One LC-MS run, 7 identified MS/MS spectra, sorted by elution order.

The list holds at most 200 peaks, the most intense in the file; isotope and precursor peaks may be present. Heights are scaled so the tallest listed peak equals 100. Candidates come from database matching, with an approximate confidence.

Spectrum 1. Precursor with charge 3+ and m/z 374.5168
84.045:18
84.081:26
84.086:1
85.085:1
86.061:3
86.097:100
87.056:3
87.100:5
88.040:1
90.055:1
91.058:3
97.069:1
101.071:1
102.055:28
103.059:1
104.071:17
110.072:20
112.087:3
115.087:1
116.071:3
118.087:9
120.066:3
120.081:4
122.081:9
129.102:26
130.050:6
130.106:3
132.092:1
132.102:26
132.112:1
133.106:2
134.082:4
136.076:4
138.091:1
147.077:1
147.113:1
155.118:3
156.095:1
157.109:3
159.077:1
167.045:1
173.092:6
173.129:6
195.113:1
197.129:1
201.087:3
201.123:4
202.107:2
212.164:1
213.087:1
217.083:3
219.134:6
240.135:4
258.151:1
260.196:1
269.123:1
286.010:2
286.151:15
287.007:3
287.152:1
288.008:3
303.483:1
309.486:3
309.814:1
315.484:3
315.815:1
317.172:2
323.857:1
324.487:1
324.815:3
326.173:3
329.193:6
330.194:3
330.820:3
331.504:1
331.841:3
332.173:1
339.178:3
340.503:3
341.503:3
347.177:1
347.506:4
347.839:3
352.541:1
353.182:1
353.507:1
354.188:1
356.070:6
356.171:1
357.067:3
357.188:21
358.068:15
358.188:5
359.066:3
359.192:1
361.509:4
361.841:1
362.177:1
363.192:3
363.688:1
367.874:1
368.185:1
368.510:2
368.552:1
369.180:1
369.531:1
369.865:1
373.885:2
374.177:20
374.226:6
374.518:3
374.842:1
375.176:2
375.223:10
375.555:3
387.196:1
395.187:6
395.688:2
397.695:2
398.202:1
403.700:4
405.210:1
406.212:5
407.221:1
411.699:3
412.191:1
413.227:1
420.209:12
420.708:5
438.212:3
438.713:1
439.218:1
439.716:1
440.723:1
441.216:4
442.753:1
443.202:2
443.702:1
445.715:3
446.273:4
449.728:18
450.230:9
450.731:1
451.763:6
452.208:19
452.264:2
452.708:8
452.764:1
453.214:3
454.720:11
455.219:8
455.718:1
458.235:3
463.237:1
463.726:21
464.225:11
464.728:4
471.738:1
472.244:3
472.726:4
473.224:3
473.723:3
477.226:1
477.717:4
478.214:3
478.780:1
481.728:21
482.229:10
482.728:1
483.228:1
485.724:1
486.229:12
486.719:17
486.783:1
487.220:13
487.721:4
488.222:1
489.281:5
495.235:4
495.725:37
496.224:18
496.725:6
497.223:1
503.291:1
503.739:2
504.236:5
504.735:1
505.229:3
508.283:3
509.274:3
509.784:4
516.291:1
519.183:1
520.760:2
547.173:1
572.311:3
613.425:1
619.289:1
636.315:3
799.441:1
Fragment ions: 132.102 [y1 +I]; 219.134 [y2 +S]; 489.281 [y4 +RN]; 636.315 [y5 +M[Oxidation]]; 286.151 [b2 +RE]; 357.188 [b3 +A]; 486.229 [b4 +E]; 395.187 [b6^2+ +M[Oxidation]R]; 452.208 [b7^2+ +N]; 495.725 [b8^2+ +S]; 201.123 [y2-H2O]; 572.311 [y5-CH4SO]; 619.289 [y5-NH3]; 269.123 [b2-NH3]; 339.178 [b3-H2O]; 443.202 [b7-H2O^2+]; 486.719 [b8-H2O^2+]; 329.193 [a3]; 458.235 [a4]; 353.182 [prec-CH4SO^3+]; 368.510 [prec-H2O^3+]; 374.518 [prec^3+]; 84.045 [imm E-H2O]; 86.097 [imm L/I]; 87.056 [imm N]; 102.055 [imm E]; 112.087 [imm R-NH3]; 87.100 [imm L/I iso1]; 103.059 [imm E iso1]; 133.106 [y1 iso1]; 287.152 [b2 iso1]; 330.194 [a3 iso1]; 358.188 [b3 iso1]; 359.192 [b3 iso2]; 395.688 [b6^2+ iso1]; 443.702 [b7-H2O^2+ iso1]; 452.708 [b7^2+ iso1]; 453.214 [b7^2+ iso2]; 487.220 [b8-H2O^2+ iso1]; 487.721 [b8-H2O^2+ iso2]; 488.222 [b8-H2O^2+ iso3]; 496.224 [b8^2+ iso1]; 496.725 [b8^2+ iso2]; 497.223 [b8^2+ iso3]
ID: REAEM[Oxidation]RNSI - confident
Modified residues: oxidation on M5 | Molecular formula: C43H76N16O17S | Mass error: -0.8 ppm | Matched intensity: 42% | Bonds covered: 7 of 8 | From protein: Programmed cell death protein 5 (PDCD5, O14737)

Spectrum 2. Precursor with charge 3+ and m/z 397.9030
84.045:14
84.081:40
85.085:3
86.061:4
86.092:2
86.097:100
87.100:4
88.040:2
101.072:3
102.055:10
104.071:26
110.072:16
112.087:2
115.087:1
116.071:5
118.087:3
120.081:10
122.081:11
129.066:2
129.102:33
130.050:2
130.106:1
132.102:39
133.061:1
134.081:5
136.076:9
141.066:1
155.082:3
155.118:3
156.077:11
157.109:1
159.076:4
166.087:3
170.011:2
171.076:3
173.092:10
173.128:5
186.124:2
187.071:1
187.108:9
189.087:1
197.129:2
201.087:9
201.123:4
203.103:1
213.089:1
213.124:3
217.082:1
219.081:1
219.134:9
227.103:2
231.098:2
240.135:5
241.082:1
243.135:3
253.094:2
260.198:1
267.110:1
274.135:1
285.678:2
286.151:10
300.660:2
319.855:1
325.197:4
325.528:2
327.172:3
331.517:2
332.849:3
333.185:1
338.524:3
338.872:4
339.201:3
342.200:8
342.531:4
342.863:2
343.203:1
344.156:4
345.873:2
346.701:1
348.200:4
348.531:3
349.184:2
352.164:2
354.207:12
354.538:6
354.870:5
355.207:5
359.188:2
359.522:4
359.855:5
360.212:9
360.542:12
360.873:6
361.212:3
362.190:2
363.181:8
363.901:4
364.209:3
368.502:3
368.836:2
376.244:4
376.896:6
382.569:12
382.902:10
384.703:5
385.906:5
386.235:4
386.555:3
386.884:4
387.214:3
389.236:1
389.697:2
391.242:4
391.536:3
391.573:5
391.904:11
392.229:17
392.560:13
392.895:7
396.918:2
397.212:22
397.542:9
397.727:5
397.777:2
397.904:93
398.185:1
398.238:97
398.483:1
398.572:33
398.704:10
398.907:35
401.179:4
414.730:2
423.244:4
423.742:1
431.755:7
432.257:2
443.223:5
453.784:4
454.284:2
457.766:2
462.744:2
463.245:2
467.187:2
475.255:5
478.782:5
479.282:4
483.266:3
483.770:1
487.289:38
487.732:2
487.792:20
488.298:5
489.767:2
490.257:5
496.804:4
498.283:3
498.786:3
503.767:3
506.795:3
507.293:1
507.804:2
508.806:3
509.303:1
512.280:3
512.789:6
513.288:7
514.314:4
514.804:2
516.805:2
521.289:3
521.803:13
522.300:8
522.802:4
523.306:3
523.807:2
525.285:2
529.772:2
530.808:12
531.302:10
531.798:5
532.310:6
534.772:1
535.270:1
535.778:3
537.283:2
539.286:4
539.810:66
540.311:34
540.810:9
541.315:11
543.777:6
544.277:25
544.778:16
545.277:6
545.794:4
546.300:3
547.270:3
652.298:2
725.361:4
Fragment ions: 132.102 [y1 +L]; 219.134 [y2 +S]; 453.784 [y7^2+]; 345.873 [y8^3+ +E]; 286.151 [b2 +RE]; 285.678 [b4^2+ +KR]; 423.244 [b6^2+ +FQ]; 487.289 [b7^2+ +K]; 530.808 [b8^2+ +S]; 201.123 [y2-H2O]; 414.730 [b6-NH3^2+]; 478.782 [b7-NH3^2+]; 521.803 [b8-H2O^2+]; 391.904 [prec-H2O^3+]; 392.229 [prec-NH3^3+]; 397.904 [prec^3+]; 84.045 [imm E-H2O]; 84.081 [imm K-NH3]; 86.097 [imm L/I]; 101.072 [imm Q]; 102.055 [imm E]; 112.087 [imm R-NH3]; 120.081 [imm F]; 85.085 [imm K-NH3 iso1]; 87.100 [imm L/I iso1]; 392.560 [prec-NH3^3+ iso1]; 392.895 [prec-NH3^3+ iso2]; 398.238 [prec^3+ iso1]; 398.572 [prec^3+ iso2]; 398.907 [prec^3+ iso3]; 423.742 [b6^2+ iso1]; 454.284 [y7^2+ iso1]; 479.282 [b7-NH3^2+ iso1]; 487.792 [b7^2+ iso1]; 522.300 [b8-H2O^2+ iso1]; 522.802 [b8-H2O^2+ iso2]; 523.306 [b8-H2O^2+ iso3]
ID: REKRFQKSL - fairly confident
Modified residues: none | Molecular formula: C52H90N18O14 | Mass error: -1.0 ppm | Matched intensity: 45% | Bonds covered: 6 of 8 | From protein: THAP domain-containing protein 6 (THAP6, Q8TBB0)

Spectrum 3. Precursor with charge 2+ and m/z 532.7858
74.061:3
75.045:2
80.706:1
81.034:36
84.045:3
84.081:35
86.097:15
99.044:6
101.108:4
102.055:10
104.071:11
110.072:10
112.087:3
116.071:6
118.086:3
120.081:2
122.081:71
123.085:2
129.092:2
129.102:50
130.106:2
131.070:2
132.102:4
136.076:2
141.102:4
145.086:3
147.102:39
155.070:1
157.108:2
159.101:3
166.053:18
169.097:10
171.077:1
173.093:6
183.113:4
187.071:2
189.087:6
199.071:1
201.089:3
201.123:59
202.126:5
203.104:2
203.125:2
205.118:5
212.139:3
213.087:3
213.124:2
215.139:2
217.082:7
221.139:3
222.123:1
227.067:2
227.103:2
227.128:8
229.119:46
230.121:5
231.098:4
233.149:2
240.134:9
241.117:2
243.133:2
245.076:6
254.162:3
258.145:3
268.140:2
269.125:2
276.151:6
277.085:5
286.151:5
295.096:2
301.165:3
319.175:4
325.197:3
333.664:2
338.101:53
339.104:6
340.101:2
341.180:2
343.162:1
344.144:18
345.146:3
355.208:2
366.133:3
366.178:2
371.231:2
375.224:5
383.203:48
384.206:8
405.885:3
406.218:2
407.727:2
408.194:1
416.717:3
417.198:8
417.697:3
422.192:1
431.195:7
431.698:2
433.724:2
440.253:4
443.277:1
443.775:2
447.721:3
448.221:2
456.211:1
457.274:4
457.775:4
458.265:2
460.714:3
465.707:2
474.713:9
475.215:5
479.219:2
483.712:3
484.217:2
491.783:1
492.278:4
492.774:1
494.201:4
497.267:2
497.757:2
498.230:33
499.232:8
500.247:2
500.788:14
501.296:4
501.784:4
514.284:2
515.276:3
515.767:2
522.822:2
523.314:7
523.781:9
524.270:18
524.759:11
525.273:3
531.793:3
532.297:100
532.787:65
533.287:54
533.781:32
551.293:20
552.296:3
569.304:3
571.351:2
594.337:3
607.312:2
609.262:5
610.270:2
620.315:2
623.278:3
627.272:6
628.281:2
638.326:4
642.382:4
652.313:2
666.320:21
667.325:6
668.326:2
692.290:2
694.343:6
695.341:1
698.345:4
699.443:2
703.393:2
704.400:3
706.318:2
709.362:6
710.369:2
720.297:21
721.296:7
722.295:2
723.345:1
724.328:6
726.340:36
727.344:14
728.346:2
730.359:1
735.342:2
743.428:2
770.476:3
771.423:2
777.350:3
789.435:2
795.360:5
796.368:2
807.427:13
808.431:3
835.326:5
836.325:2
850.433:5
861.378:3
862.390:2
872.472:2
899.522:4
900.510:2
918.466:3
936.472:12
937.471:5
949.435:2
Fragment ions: 166.053 [y1 +M[Oxidation]]; 295.096 [y2 +E]; 366.133 [y3 +A]; 479.219 [y4 +I]; 607.312 [y5 +K]; 694.343 [y6 +S]; 807.427 [y7 +L]; 936.472 [y8 +E]; 258.145 [b2 +KE]; 371.231 [b3 +L]; 458.265 [b4 +S]; 699.443 [b6 +KI]; 770.476 [b7 +A]; 899.522 [b8 +E]; 231.098 [y2-CH4SO]; 277.085 [y2-H2O]; 743.428 [y7-CH4SO]; 872.472 [y8-CH4SO]; 918.466 [y8-H2O]; 240.134 [b2-H2O]; 241.117 [b2-NH3]; 440.253 [b4-H2O]; 101.108 [a1]; 500.788 [prec-CH4SO^2+]; 523.781 [prec-H2O^2+]; 524.270 [prec-NH3^2+]; 532.787 [prec^2+]; 84.045 [imm E-H2O]; 84.081 [imm K-NH3]; 86.097 [imm L/I]; 102.055 [imm E]; 533.287 [prec^2+ iso1]; 695.341 [y6 iso1]; 808.431 [y7 iso1]; 937.471 [y8 iso1]
ID: KELSKIAEM[Oxidation] - fairly confident
Modified residues: oxidation on M9 | Molecular formula: C45H81N11O16S | Mass error: -1.2 ppm | Matched intensity: 22% | Bonds covered: 8 of 8 | From protein: Toll-like receptor 1 (TLR1, Q15399)
Probable second peptide in the scan: SEM[Oxidation]TQVKEV/2 at m/z 533.76, with 118.086 [y1]; 217.082 [b2]; 375.224 [y3]; 692.290 [b6]; 850.433 [y7]; 949.435 [b8]

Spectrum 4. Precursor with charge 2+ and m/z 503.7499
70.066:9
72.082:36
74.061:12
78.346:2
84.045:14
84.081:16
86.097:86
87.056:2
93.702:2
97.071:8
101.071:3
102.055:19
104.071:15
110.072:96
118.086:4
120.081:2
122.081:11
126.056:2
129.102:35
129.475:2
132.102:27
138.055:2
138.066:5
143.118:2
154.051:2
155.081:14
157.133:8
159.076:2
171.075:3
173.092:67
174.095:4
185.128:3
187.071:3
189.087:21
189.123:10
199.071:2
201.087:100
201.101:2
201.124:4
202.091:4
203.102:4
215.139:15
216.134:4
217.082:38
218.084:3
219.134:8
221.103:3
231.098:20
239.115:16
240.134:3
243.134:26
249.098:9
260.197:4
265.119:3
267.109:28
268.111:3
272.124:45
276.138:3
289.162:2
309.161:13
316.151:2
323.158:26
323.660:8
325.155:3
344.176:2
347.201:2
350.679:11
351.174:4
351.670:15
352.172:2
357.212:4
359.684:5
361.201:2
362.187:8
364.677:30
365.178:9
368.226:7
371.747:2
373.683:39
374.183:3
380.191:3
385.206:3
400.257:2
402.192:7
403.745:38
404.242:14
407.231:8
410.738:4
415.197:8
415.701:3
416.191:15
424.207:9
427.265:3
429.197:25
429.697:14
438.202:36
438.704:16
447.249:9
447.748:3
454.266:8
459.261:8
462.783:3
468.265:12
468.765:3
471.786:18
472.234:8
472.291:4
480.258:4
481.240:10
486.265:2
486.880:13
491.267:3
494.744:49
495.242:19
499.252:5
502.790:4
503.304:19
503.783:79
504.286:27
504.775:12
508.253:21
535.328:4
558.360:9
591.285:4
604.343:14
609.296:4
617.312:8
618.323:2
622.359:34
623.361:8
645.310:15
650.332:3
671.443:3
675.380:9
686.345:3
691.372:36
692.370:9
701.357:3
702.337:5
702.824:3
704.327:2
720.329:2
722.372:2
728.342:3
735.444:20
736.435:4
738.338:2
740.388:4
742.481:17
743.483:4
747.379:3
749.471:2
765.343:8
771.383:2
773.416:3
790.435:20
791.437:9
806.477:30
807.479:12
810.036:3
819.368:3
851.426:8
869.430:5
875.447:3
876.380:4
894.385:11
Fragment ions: 132.102 [y1 +L]; 362.187 [y3 +TE]; 499.252 [y4 +H]; 740.388 [y6 +LQ]; 869.430 [y7 +E]; 267.109 [b2 +HE]; 380.191 [b3 +L]; 508.253 [b4 +Q]; 645.310 [b5 +H]; 323.158 [b5^2+]; 373.683 [b6^2+ +T]; 438.202 [b7^2+ +E]; 243.134 [y2-H2O]; 344.176 [y3-H2O]; 481.240 [y4-H2O]; 609.296 [y5-H2O]; 722.372 [y6-H2O]; 851.426 [y7-H2O]; 249.098 [b2-H2O]; 728.342 [b6-H2O]; 364.677 [b6-H2O^2+]; 429.197 [b7-H2O^2+]; 239.115 [a2]; 480.258 [a4]; 617.312 [a5]; 494.744 [prec-H2O^2+]; 74.061 [imm T]; 84.045 [imm E-H2O]; 86.097 [imm L/I]; 101.071 [imm Q]; 102.055 [imm E]; 110.072 [imm H]; 268.111 [b2 iso1]; 323.660 [b5^2+ iso1]; 365.178 [b6-H2O^2+ iso1]; 374.183 [b6^2+ iso1]; 429.697 [b7-H2O^2+ iso1]; 438.704 [b7^2+ iso1]; 495.242 [prec-H2O^2+ iso1]
ID: HELQHTEL - confident
Modified residues: none | Molecular formula: C43H67N13O15 | Mass error: -2.7 ppm | Matched intensity: 36% | Bonds covered: 7 of 7 | From protein: NLR family CARD domain-containing protein 3 (NLRC3, Q7RTR2)
Probable second peptide in the scan: AEALSKM[Oxidation]KL/2 at m/z 503.78, with 201.087 [b2]; 260.197 [y2]; 272.124 [b3]; 385.206 [b4]; 407.231 [y3]; 535.328 [y4]; 622.359 [y5]; 735.444 [y6]; 806.477 [y7]

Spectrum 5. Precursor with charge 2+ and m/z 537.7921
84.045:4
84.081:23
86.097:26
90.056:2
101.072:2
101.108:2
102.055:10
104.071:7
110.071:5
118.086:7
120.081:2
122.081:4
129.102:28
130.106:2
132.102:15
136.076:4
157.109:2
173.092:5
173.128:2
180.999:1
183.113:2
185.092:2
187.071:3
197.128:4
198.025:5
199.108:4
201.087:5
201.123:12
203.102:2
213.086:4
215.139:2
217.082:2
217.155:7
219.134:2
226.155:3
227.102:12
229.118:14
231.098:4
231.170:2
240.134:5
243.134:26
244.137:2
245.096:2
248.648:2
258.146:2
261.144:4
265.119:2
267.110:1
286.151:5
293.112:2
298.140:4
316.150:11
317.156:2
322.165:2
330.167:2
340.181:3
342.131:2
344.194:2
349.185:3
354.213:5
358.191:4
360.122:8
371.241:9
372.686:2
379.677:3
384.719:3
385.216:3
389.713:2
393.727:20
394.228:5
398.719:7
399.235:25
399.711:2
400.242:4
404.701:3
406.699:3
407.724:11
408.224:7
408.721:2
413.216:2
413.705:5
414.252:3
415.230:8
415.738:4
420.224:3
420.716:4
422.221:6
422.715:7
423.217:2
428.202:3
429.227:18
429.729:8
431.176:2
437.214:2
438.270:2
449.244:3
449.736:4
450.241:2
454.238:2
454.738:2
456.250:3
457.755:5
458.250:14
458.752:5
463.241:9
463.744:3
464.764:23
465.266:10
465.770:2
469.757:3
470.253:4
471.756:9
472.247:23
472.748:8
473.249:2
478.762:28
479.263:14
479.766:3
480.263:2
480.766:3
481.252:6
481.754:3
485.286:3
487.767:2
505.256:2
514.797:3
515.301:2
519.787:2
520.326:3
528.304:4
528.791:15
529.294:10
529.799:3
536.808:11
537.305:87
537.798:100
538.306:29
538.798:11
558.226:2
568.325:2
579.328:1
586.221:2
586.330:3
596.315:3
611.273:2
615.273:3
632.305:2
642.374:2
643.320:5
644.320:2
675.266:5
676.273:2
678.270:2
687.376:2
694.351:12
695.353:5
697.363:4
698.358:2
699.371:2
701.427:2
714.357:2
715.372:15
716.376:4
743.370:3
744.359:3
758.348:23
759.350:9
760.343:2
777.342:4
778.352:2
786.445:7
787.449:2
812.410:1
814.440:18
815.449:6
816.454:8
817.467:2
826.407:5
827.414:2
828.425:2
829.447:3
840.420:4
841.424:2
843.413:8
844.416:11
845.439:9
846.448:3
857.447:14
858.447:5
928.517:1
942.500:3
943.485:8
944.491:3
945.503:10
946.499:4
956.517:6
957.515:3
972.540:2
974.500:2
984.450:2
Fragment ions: 132.102 [y1 +L]; 261.144 [y2 +E]; 286.151 [b2 +RE]; 485.286 [b4 +KA]; 586.330 [b5 +T]; 715.372 [b6 +E]; 358.191 [b6^2+]; 814.440 [b7 +V]; 407.724 [b7^2+]; 943.485 [b8 +E]; 472.247 [b8^2+]; 243.134 [y2-H2O]; 568.325 [b5-H2O]; 697.363 [b6-H2O]; 349.185 [b6-H2O^2+]; 398.719 [b7-H2O^2+]; 463.241 [b8-H2O^2+]; 687.376 [a6]; 786.445 [a7]; 528.791 [prec-H2O^2+]; 330.167 [int(TEV)]; 84.045 [imm E-H2O]; 84.081 [imm K-NH3]; 86.097 [imm L/I]; 101.108 [imm K]; 102.055 [imm E]; 244.137 [y2-H2O iso1]; 408.224 [b7^2+ iso1]; 463.744 [b8-H2O^2+ iso1]; 472.748 [b8^2+ iso1]; 473.249 [b8^2+ iso2]; 529.294 [prec-H2O^2+ iso1]; 529.799 [prec-H2O^2+ iso2]; 716.376 [b6 iso1]; 787.449 [a7 iso1]; 815.449 [b7 iso1]; 944.491 [b8 iso1]
ID: REKATEVEL - confident
Modified residues: none | Molecular formula: C45H79N13O17 | Mass error: -1.9 ppm | Matched intensity: 23% | Bonds covered: 6 of 8 | From protein: Rab11 family-interacting protein 4 (RAB11FIP4, Q86YS3)

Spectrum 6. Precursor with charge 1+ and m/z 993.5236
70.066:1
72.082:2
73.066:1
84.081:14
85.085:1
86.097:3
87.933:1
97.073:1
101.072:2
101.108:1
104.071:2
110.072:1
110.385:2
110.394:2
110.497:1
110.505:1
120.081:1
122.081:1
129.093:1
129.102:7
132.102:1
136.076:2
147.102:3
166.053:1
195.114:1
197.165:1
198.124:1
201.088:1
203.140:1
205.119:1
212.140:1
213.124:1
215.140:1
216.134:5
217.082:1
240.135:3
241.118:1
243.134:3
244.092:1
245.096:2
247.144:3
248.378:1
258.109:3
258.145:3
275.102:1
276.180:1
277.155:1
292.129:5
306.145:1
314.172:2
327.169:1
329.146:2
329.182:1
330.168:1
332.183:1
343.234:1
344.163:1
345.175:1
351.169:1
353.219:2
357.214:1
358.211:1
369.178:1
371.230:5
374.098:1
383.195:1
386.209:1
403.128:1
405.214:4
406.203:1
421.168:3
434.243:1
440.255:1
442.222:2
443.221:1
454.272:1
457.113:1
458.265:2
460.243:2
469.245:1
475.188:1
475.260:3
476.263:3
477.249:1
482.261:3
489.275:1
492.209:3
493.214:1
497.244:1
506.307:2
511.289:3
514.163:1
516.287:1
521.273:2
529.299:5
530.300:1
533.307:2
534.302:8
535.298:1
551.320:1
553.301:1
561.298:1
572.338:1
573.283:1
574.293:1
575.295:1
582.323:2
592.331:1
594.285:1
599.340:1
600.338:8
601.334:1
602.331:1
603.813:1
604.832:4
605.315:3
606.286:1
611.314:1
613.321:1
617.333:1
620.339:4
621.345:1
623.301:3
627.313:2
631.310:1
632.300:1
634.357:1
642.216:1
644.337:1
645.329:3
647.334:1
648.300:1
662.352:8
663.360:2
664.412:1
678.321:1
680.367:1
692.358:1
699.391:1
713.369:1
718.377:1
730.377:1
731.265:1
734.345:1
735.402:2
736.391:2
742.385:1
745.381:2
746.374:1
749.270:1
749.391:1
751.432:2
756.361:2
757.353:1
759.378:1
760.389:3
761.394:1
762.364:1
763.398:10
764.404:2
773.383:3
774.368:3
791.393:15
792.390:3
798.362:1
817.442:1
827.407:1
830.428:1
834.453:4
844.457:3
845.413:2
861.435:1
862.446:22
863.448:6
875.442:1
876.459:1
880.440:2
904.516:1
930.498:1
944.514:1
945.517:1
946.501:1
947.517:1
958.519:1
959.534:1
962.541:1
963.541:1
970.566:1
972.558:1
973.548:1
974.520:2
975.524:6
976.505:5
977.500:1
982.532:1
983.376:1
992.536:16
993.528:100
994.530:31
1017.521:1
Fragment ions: 132.102 [y1 +L]; 203.140 [y2 +A]; 332.183 [y3 +E]; 460.243 [y4 +Q]; 623.301 [y5 +Y]; 736.391 [y6 +I]; 258.145 [b2 +KE]; 371.230 [b3 +I]; 534.302 [b4 +Y]; 662.352 [b5 +Q]; 791.393 [b6 +E]; 862.446 [b7 +A]; 314.172 [y3-H2O]; 606.286 [y5-NH3]; 718.377 [y6-H2O]; 516.287 [b4-H2O]; 644.337 [b5-H2O]; 645.329 [b5-NH3]; 773.383 [b6-H2O]; 774.368 [b6-NH3]; 845.413 [b7-NH3]; 101.108 [a1]; 343.234 [a3]; 634.357 [a5]; 763.398 [a6]; 975.524 [prec-H2O]; 976.505 [prec-NH3]; 993.528 [prec]; 329.146 [int(QEA)]; 405.214 [int(IYQ)]; 492.209 [int(YQEA)]; 84.081 [imm K-NH3]; 86.097 [imm L/I]; 101.072 [imm Q]; 136.076 [imm Y]; 85.085 [imm K-NH3 iso1]; 493.214 [int(YQEA) iso1]; 663.360 [b5 iso1]; 764.404 [a6 iso1]; 792.390 [b6 iso1]; 863.448 [b7 iso1]; 977.500 [prec-NH3 iso1]; 994.530 [prec iso1]
ID: KEIYQEAL - confident
Modified residues: none | Molecular formula: C45H72N10O15 | Mass error: -1.5 ppm | Matched intensity: 58% | Bonds covered: 6 of 7 | From protein: Tetratricopeptide repeat protein 19, mitochondrial (TTC19, Q6DKK2)

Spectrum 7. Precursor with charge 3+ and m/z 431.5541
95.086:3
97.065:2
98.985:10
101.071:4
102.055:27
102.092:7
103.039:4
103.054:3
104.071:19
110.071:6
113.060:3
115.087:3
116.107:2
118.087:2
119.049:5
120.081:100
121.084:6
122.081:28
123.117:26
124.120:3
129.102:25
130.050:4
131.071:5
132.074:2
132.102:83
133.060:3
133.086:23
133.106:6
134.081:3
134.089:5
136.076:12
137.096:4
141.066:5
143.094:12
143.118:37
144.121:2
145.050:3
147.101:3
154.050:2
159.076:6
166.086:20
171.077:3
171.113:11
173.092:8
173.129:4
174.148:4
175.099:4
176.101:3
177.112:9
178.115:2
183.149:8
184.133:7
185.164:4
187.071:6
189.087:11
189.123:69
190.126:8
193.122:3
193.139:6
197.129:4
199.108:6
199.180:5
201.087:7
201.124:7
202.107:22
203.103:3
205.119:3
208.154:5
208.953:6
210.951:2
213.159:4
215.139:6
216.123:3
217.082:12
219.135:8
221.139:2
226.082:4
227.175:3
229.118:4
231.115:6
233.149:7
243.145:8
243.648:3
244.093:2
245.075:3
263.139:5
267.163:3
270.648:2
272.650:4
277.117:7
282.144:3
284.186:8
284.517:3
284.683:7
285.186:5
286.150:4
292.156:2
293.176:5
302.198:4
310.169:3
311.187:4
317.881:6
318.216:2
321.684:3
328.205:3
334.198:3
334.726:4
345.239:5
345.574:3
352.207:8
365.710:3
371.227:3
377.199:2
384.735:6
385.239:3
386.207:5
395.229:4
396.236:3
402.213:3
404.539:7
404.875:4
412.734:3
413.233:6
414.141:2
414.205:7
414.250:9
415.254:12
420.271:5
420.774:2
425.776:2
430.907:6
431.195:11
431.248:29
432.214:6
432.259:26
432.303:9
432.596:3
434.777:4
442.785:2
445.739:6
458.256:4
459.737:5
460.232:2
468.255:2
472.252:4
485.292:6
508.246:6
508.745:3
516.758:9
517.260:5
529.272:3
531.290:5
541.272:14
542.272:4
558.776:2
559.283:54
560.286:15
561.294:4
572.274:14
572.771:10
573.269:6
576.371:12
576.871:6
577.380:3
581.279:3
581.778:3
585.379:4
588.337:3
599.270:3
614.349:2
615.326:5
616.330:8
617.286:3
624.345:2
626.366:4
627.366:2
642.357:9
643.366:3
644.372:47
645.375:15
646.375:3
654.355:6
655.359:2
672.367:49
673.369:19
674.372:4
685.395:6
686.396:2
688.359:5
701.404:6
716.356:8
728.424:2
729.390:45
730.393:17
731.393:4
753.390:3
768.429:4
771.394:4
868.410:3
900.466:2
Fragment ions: 132.102 [y1 +L]; 286.150 [b2 +RE]; 414.250 [b3 +K]; 642.357 [b5 +LD]; 321.684 [b5^2+]; 771.394 [b6 +E]; 386.207 [b6^2+]; 459.737 [b7^2+ +F]; 516.758 [b8^2+ +N]; 581.279 [b9^2+ +E]; 624.345 [b5-H2O]; 753.390 [b6-H2O]; 377.199 [b6-H2O^2+]; 900.466 [b7-H2O]; 508.246 [b8-NH3^2+]; 572.274 [b9-H2O^2+]; 371.227 [int(EKL)]; 102.055 [imm E]; 120.081 [imm F]; 121.084 [imm F iso1]; 133.106 [y1 iso1]; 508.745 [b8-NH3^2+ iso1]; 517.260 [b8^2+ iso1]; 572.771 [b9-H2O^2+ iso1]; 573.269 [b9-H2O^2+ iso2]; 581.778 [b9^2+ iso1]
ID: REKLDEFNEL - confident
Modified residues: none | Molecular formula: C56H89N15O20 | Mass error: -0.3 ppm | Matched intensity: 20% | Bonds covered: 7 of 9 | From protein: Pericentrin (PCNT, O95613)

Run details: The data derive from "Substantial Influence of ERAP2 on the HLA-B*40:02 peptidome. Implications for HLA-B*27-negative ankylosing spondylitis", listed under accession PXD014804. The origin of the sample is Homo sapiens. The sample: strain: HMy2.C1R transfected with HLA-B*40:02; material: B lymphoblastoid cells; extract: HLA class I-bound peptides (W6/32 immunoaffinity, acid elution). Measurement was carried out with no protease digestion. Spectra from Q Exactive, fragmentation method HCD.